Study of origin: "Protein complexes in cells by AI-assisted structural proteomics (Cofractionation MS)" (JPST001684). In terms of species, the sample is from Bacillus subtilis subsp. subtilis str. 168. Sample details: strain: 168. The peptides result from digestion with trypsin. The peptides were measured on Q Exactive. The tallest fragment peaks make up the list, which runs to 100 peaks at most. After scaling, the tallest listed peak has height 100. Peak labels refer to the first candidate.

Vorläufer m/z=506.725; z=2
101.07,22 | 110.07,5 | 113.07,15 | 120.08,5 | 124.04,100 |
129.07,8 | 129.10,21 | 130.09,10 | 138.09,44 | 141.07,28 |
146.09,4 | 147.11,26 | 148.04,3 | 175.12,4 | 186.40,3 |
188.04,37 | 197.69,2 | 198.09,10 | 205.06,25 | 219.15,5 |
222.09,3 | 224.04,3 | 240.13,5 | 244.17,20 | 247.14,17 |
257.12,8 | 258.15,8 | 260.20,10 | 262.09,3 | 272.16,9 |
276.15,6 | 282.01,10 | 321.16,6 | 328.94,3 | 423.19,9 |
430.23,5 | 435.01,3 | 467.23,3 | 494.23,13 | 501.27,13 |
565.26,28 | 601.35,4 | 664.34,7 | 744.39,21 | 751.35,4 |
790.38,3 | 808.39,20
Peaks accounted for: {"y(1)-H2O": 129.10, "y(1)-NH3": 130.09, "b(2)-CH4SO": 141.07, "y(1)": 147.11, "b(3)-CH4SO": 198.09, "b(2)": 205.06, "y(2)-H2O": 258.15, "b(3)": 262.09, "y(2)": 276.15, "y(3)": 423.19, "y(4)-CH4SO": 430.23, "y(4)": 494.23, "y(5)-CH4SO": 501.27, "y(5)": 565.26, "y(6)": 664.34, "y(8)-CH4SO": 744.39, "y(8)-H2O": 790.38, "y(8)": 808.39}
ID: GM[Oxidation]GSVAAM[Oxidation]EK
Conf.: very strong, 99%
Molecular formula: C39H69N11O16S2
Calculated mass: 1011.4365 Da
Matched intensity: 41%
Backbone bonds with an ion: 8 of 9
Measured neutral mass: 1011.435 Da
Order not fixed by the main ion series: G1-M2